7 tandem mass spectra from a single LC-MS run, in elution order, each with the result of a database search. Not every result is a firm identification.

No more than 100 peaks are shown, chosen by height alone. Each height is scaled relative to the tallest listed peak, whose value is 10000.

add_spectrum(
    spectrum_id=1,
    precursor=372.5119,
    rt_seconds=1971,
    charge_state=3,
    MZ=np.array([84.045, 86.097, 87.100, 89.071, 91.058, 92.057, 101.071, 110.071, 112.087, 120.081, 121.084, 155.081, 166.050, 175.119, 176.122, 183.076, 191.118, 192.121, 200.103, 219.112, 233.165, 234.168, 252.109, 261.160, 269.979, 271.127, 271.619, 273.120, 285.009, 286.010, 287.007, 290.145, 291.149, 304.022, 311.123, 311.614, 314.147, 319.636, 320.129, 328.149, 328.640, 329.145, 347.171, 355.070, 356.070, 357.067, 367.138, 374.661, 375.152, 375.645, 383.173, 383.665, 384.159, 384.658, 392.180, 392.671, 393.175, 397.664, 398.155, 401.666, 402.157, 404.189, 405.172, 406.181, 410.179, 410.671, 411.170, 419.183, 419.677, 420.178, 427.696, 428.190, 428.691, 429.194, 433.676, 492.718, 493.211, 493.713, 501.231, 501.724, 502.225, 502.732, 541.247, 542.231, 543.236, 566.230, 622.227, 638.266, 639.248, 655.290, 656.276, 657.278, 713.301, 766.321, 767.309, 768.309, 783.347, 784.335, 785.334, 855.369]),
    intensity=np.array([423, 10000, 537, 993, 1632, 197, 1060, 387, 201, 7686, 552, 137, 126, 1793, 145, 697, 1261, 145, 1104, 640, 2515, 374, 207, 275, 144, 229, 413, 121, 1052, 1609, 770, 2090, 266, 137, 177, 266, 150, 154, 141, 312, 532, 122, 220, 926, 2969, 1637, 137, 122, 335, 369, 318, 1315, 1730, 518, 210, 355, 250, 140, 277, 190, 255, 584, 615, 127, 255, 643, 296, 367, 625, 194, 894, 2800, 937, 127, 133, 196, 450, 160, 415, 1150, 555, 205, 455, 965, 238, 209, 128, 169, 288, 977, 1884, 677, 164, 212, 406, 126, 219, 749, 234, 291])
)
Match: LFAQNHN(+0.98)DR
Confidence in the match: likely, 75%
Alternatives: LFAQN(+0.98)HNDR [long shot, 20%]
Neutral mass: 1114.514 Da
Matched peaks, taking the likeliest candidate: [(84.045, "immonium Q-NH3"), (86.097, "immonium L/I"), (87.100, "immonium L/I isotope"), (101.071, "immonium Q"), (110.071, "immonium H"), (112.087, "immonium R-NH3"), (120.081, "immonium F"), (121.084, "immonium F isotope"), (175.119, "y1"), (176.122, "y1 isotope"), (191.118, "internal-FA-CO"), (192.121, "internal-FA-CO isotope"), (200.103, "internal-AQ"), (219.112, "internal-FA"), (233.165, "a2"), (234.168, "a2 isotope"), (252.109, "internal-NH"), (261.160, "b2"), (271.619, "y4 2+"), (273.120, "y2-NH3"), (290.145, "y2"), (291.149, "y2 isotope"), (314.147, "internal-AQN"), (319.636, "y5-H2O 2+"), (320.129, "y5-NH3 2+"), (328.640, "y5 2+"), (329.145, "y5 2+ isotope"), (347.171, "internal-FAQ"), (367.138, "internal-NHN(+0.98)"), (383.665, "y6-H2O 2+"), (384.159, "y6-NH3 2+"), (384.658, "y6-NH3 2+ isotope"), (392.671, "y6 2+"), (393.175, "y6 2+ isotope"), (405.172, "y3"), (419.183, "y7-H2O 2+"), (419.677, "y7-NH3 2+"), (420.178, "y7-NH3 2+ isotope"), (428.190, "y7 2+"), (428.691, "y7 2+ isotope"), (429.194, "y7 2+ 2nd isotope"), (492.718, "y8-H2O 2+"), (493.211, "y8-NH3 2+"), (493.713, "y8-NH3 2+ isotope"), (501.724, "y8 2+"), (502.225, "y8 2+ isotope"), (542.231, "y4"), (543.236, "y4 isotope"), (638.266, "y5-H2O"), (639.248, "y5-NH3"), (656.276, "y5"), (657.278, "y5 isotope"), (766.321, "y6-H2O"), (767.309, "y6-NH3"), (768.309, "y6-NH3 isotope"), (784.335, "y6"), (785.334, "y6 isotope"), (855.369, "y7")]

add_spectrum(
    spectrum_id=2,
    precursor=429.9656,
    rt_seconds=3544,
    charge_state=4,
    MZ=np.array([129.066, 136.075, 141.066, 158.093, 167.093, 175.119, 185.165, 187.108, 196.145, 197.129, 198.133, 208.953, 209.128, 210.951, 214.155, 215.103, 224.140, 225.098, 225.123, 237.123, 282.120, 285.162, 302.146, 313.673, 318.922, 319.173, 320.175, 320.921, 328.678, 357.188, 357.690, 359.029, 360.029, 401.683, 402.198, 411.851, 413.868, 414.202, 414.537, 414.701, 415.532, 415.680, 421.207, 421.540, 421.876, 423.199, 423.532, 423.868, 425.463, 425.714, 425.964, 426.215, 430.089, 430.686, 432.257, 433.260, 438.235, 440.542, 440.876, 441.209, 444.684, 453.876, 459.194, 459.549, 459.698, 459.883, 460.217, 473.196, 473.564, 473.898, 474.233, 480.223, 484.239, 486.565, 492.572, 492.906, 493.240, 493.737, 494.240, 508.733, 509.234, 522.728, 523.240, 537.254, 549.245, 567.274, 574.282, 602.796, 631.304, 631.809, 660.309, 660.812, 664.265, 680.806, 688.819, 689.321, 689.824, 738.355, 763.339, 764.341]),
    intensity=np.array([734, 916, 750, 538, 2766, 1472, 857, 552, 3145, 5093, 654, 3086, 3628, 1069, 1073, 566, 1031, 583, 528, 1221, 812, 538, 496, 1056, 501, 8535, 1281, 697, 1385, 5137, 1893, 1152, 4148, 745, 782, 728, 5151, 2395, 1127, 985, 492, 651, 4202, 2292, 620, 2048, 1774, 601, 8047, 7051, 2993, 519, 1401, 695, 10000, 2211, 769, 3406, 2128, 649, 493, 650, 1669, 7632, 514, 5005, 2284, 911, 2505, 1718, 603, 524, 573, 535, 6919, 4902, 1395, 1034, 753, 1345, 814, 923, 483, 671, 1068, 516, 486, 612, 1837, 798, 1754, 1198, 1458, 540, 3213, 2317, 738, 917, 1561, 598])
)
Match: QLVDNYRD(+57.02)SHLGSR
Confidence in the match: toss-up, 50%
Alternatives: QLVDNYRDSH(+57.02)LGSR [long shot, 20%]; something unlisted [long shot, 30%]
Neutral mass: 1715.833 Da
Matched peaks, taking the likeliest candidate: [(136.075, "immonium Y"), (158.093, "y1-NH3"), (175.119, "y1"), (187.108, "internal-VD-CO"), (214.155, "a2"), (215.103, "internal-VD"), (224.140, "b2-H2O"), (225.098, "internal-SH"), (225.123, "b2-NH3"), (285.162, "y5 2+"), (302.146, "y3-NH3"), (319.173, "y3"), (320.175, "internal-YR"), (328.678, "y6 2+"), (421.207, "y10 3+"), (421.540, "y10 3+ isotope"), (421.876, "y10 3+ 2nd isotope"), (425.463, "precursor-H2O 4+"), (425.714, "precursor-NH3 4+"), (425.964, "precursor-NH3 4+ isotope"), (426.215, "precursor-NH3 4+ 2nd isotope"), (432.257, "y4"), (433.260, "y4 isotope"), (438.235, "b4-H2O"), (459.549, "y11 3+"), (459.883, "y11 3+ isotope"), (460.217, "y11 3+ 2nd isotope"), (484.239, "y8-NH3 2+"), (492.572, "y12 3+"), (492.906, "y12 3+ isotope"), (493.240, "y12 3+ 2nd isotope"), (549.245, "internal-DNYR"), (574.282, "y9 2+"), (631.304, "y10 2+"), (631.809, "y10 2+ isotope"), (688.819, "y11 2+"), (689.321, "y11 2+ isotope"), (689.824, "y11 2+ 2nd isotope"), (738.355, "y12 2+")]

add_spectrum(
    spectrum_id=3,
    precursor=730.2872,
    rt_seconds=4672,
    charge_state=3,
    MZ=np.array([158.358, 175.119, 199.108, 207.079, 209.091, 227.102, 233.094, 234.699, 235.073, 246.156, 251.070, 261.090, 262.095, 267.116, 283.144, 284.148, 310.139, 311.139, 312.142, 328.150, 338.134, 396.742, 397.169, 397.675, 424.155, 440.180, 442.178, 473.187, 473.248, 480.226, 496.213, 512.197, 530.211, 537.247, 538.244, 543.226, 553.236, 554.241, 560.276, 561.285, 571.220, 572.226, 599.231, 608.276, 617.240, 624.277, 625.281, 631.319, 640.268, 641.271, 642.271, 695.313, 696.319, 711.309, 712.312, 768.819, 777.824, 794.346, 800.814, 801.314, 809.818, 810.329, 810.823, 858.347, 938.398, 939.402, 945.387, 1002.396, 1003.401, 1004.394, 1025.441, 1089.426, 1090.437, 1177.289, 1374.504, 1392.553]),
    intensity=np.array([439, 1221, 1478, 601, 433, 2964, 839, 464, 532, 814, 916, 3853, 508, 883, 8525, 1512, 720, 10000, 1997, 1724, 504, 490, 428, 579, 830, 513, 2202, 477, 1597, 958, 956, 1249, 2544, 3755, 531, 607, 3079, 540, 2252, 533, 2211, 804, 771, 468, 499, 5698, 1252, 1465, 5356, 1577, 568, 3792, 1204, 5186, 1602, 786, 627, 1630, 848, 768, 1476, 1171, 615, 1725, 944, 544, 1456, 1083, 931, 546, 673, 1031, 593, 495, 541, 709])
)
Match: FYMEPETSDSGSM(+15.99)ASGSM(+31.99)AR
Confidence in the match: very likely, 85%
Alternatives: something unlisted [long shot, 15%]
Neutral mass: 2187.840 Da
Matched peaks: [(175.119, "y1"), (199.108, "internal-EP-CO"), (207.079, "internal-SM(+15.99)-CO"), (209.091, "internal-EP-H2O"), (227.102, "internal-EP"), (233.094, "internal-ME-CO"), (235.073, "internal-SM(+15.99)"), (246.156, "y2"), (251.070, "internal-SM(+31.99)"), (261.090, "internal-ME"), (262.095, "internal-ME isotope"), (283.144, "a2"), (284.148, "a2 isotope"), (310.139, "internal-PET-H2O"), (311.139, "b2"), (312.142, "b2 isotope"), (328.150, "internal-PET"), (424.155, "internal-YME"), (442.178, "b3"), (473.187, "y9 2+"), (496.213, "y4"), (530.211, "internal-PETSD"), (543.226, "a4"), (553.236, "y5"), (554.241, "y5 isotope"), (571.220, "b4"), (572.226, "b4 isotope"), (617.240, "internal-PETSDS"), (640.268, "y6"), (641.271, "y6 isotope"), (642.271, "y6 2nd isotope"), (711.309, "y7"), (712.312, "y7 isotope"), (777.824, "y16-CH4SO 2+"), (794.346, "y8-CH4SO"), (800.814, "y16-H2O 2+"), (801.314, "y16-H2O 2+ isotope"), (809.818, "y16 2+"), (858.347, "y8"), (938.398, "y10-CH4SO"), (939.402, "y10-CH4SO isotope"), (945.387, "y9"), (1002.396, "y10"), (1003.401, "y10 isotope"), (1089.426, "y11"), (1090.437, "y11 isotope"), (1392.553, "y14")]

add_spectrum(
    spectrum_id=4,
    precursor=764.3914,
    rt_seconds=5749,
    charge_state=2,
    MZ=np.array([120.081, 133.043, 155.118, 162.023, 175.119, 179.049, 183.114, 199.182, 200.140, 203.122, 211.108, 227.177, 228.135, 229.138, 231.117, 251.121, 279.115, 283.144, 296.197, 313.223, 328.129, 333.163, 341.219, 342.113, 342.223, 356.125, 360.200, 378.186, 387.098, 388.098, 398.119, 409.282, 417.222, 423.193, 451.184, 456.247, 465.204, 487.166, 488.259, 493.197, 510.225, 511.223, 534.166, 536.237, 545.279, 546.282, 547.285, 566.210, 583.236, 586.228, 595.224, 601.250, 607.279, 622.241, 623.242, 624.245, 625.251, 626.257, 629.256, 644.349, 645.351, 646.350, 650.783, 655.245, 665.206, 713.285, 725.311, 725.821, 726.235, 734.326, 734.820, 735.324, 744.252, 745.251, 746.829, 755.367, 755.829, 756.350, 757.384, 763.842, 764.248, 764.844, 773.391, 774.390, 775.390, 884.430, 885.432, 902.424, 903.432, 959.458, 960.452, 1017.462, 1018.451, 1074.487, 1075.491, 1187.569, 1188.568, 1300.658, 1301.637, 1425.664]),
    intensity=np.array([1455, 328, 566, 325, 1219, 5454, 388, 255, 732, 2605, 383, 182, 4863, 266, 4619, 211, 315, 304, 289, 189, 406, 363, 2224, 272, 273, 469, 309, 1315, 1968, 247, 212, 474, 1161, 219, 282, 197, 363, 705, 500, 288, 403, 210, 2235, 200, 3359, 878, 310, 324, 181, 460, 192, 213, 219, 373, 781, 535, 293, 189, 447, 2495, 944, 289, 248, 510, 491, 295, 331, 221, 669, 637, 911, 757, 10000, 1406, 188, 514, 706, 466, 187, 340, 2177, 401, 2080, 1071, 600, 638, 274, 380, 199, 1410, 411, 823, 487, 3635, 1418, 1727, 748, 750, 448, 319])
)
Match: INLLDE(+57.02)EVGAGGQR
Confidence in the match: likely, 70%
Alternatives: INLLD(+57.02)EEVGAGGQR [long shot, 5%]; something unlisted [long shot, 25%]
Neutral mass: 1526.768 Da
Matched peaks, taking the likeliest candidate: [(175.119, "y1"), (200.140, "a2"), (211.108, "b2-NH3"), (228.135, "b2"), (229.138, "b2 isotope"), (313.223, "a3"), (341.219, "b3"), (342.223, "b3 isotope"), (360.200, "y3"), (417.222, "y4"), (456.247, "internal-NLLD"), (488.259, "y5"), (545.279, "y6"), (546.282, "y6 isotope"), (547.285, "y6 2nd isotope"), (644.349, "y7"), (645.351, "y7 isotope"), (646.350, "y7 2nd isotope"), (773.391, "y8"), (774.390, "y8 isotope"), (775.390, "y8 2nd isotope"), (884.430, "b7"), (885.432, "b7 isotope"), (959.458, "y9"), (1074.487, "y10"), (1075.491, "y10 isotope"), (1187.569, "y11"), (1188.568, "y11 isotope"), (1300.658, "y12")]

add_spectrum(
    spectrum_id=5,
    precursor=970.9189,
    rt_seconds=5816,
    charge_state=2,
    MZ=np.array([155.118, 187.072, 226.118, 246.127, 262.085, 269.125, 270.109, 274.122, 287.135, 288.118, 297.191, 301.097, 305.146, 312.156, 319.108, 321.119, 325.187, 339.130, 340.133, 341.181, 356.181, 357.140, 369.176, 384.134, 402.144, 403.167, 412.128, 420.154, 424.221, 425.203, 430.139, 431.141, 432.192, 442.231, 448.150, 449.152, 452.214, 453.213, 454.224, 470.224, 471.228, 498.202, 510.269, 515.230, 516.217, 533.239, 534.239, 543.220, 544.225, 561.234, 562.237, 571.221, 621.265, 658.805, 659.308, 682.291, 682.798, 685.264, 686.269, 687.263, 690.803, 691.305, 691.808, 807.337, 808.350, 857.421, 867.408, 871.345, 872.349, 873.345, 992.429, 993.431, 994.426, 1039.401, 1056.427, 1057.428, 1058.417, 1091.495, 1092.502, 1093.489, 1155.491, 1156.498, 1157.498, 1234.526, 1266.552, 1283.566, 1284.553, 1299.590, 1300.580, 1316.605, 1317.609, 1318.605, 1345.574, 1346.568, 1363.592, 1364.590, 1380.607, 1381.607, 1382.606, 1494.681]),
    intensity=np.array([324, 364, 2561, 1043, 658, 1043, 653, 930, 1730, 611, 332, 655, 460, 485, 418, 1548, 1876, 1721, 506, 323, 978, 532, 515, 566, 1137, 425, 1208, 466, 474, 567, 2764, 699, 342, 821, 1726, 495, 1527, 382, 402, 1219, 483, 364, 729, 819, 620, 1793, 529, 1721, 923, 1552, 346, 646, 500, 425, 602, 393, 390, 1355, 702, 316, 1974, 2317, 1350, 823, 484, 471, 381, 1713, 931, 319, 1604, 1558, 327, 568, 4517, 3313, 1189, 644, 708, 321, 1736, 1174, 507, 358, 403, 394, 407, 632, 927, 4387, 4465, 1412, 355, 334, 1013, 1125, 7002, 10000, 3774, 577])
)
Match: EGTC(+57.02)LPQVGQWNM(+31.99)M(+15.99)NK
Confidence in the match: very likely, 90%
Neutral mass: 1939.823 Da
Matched peaks: [(187.072, "b2"), (270.109, "b3-H2O"), (288.118, "b3"), (301.097, "internal-GTC(+57.02)-H2O"), (319.108, "internal-GTC(+57.02)"), (325.187, "internal-PQV"), (420.154, "a4"), (430.139, "b4-H2O"), (431.141, "b4-H2O isotope"), (432.192, "internal-GTC(+57.02)L"), (448.150, "b4"), (449.152, "b4 isotope"), (510.269, "internal-PQVGQ"), (533.239, "a5"), (534.239, "a5 isotope"), (543.220, "b5-H2O"), (544.225, "b5-H2O isotope"), (561.234, "b5"), (562.237, "b5 isotope"), (571.221, "y4"), (621.265, "y5-CH4SO"), (658.805, "y11-CH4SO 2+"), (659.308, "y11-CH4SO 2+ isotope"), (682.291, "y11-NH3 2+"), (682.798, "y11-NH3 2+ isotope"), (685.264, "y5"), (686.269, "y5 isotope"), (690.803, "y11 2+"), (691.305, "y11 2+ isotope"), (691.808, "y11 2+ 2nd isotope"), (867.408, "b8-H2O"), (871.345, "y6"), (872.349, "y6 isotope"), (873.345, "y6 2nd isotope"), (992.429, "y8-CH4SO"), (993.431, "y8-CH4SO isotope"), (994.426, "y8-CH4SO 2nd isotope"), (1039.401, "y8-NH3"), (1056.427, "y8"), (1057.428, "y8 isotope"), (1091.495, "y9-CH4SO"), (1092.502, "y9-CH4SO isotope"), (1155.491, "y9"), (1156.498, "y9 isotope"), (1157.498, "y9 2nd isotope"), (1283.566, "y10"), (1316.605, "y11-CH4SO"), (1317.609, "y11-CH4SO isotope"), (1318.605, "y11-CH4SO 2nd isotope"), (1363.592, "y11-NH3"), (1364.590, "y11-NH3 isotope"), (1380.607, "y11"), (1381.607, "y11 isotope"), (1382.606, "y11 2nd isotope")]

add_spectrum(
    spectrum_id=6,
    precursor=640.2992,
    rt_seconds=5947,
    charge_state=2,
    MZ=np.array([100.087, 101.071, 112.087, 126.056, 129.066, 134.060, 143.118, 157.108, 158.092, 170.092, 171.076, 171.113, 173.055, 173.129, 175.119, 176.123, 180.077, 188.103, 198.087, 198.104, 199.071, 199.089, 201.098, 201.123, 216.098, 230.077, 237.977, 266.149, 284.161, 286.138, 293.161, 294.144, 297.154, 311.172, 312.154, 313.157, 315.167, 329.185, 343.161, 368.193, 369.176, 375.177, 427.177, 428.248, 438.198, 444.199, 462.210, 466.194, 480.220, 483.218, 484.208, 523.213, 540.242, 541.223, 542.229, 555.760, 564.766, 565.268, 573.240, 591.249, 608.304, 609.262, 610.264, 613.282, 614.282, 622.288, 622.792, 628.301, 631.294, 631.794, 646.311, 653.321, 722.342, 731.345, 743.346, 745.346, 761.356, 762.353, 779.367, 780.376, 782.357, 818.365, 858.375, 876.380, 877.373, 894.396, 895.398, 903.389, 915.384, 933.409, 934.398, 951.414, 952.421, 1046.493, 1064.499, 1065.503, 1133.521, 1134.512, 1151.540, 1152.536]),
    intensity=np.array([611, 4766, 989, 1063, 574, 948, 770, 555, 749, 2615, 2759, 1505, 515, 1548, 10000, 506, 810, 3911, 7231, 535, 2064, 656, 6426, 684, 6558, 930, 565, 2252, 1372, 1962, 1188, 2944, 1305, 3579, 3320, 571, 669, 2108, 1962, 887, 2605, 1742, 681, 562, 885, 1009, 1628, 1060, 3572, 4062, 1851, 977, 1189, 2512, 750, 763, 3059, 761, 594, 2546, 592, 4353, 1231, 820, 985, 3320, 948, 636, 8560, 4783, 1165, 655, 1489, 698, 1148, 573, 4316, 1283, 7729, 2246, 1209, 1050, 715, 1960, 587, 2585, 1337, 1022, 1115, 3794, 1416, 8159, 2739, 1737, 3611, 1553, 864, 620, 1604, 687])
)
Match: QSLGDGLESW(+31.99)R
Confidence in the match: very likely, 90%
Neutral mass: 1278.584 Da
Matched peaks: [(101.071, "a1"), (112.087, "immonium R-NH3"), (143.118, "internal-LG-CO"), (157.108, "y1-H2O"), (158.092, "y1-NH3"), (171.113, "internal-LG"), (173.055, "internal-GD"), (173.129, "internal-SL-CO"), (175.119, "y1"), (176.123, "y1 isotope"), (188.103, "a2"), (198.087, "b2-H2O"), (199.071, "b2-NH3"), (199.089, "b2-H2O isotope"), (201.123, "internal-SL"), (216.098, "b2"), (230.077, "internal-GDG"), (286.138, "internal-LGD"), (311.172, "b3-H2O"), (312.154, "b3-NH3"), (313.157, "b3-NH3 isotope"), (329.185, "b3"), (343.161, "internal-LGDG"), (368.193, "b4-H2O"), (369.176, "b4-NH3"), (375.177, "y2-H2O"), (462.210, "y3-H2O"), (480.220, "y3"), (483.218, "b5-H2O"), (484.208, "b5-NH3"), (540.242, "b6-H2O"), (541.223, "b6-NH3"), (542.229, "b6-NH3 isotope"), (591.249, "y4-H2O"), (609.262, "y4"), (610.264, "y4 isotope"), (631.294, "precursor-H2O 2+"), (631.794, "precursor-H2O 2+ isotope"), (653.321, "b7-H2O"), (722.342, "y5"), (761.356, "y6-H2O"), (762.353, "y6-H2O isotope"), (779.367, "y6"), (780.376, "y6 isotope"), (876.380, "y7-H2O"), (877.373, "y7-NH3"), (894.396, "y7"), (895.398, "y7 isotope"), (933.409, "y8-H2O"), (951.414, "y8"), (952.421, "y8 isotope"), (1046.493, "y9-H2O"), (1064.499, "y9"), (1065.503, "y9 isotope"), (1133.521, "y10-H2O"), (1151.540, "y10"), (1152.536, "y10 isotope")]

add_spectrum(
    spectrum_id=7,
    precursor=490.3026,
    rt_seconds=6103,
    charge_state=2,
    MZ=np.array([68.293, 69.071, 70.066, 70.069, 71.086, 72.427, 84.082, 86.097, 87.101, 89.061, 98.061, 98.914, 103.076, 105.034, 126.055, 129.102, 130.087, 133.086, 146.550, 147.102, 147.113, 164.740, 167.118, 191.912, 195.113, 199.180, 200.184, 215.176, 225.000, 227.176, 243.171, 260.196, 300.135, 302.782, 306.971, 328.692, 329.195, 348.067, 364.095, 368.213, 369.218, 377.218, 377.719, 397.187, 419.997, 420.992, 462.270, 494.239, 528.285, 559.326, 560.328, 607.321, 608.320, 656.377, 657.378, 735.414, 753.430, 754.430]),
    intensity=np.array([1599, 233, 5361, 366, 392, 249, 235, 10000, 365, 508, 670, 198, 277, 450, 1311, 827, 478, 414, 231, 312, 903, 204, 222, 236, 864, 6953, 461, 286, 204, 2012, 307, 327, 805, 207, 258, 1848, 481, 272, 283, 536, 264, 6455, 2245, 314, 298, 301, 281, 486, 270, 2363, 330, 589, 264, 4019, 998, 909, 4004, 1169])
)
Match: ILPPPW(+15.99)LK
Confidence in the match: likely, 70%
Alternatives: something unlisted [long shot, 30%]
Neutral mass: 978.591 Da
Matched peaks: [(70.066, "immonium P"), (84.082, "immonium K-NH3"), (86.097, "immonium L/I"), (87.101, "immonium L/I isotope"), (129.102, "y1-H2O"), (130.087, "y1-NH3"), (147.113, "y1"), (167.118, "internal-PP-CO"), (195.113, "internal-PP"), (199.180, "a2"), (200.184, "a2 isotope"), (227.176, "b2"), (243.171, "y2-NH3"), (260.196, "y2"), (300.135, "internal-PW(+15.99)"), (328.692, "y5 2+"), (329.195, "y5 2+ isotope"), (377.218, "y6 2+"), (377.719, "y6 2+ isotope"), (397.187, "internal-PPW(+15.99)"), (462.270, "y3"), (494.239, "internal-PPPW(+15.99)"), (559.326, "y4"), (560.328, "y4 isotope"), (607.321, "internal-PPPW(+15.99)L"), (608.320, "internal-PPPW(+15.99)L isotope"), (656.377, "y5"), (657.378, "y5 isotope"), (753.430, "y6"), (754.430, "y6 isotope")]

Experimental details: This one is from Arabidopsis thaliana. The study examines arginine methylation of the Arabidopsis silencing effector AGO1 and the PRMT enzymes responsible. An AGO1 protein band excised from SDS-PAGE was digested and analysed by LC-MS/MS to map symmetric and asymmetric arginine dimethylation sites. The sample: extract: in-gel trypsin digest. The sample was digested using trypsin. The data come from Q Exactive.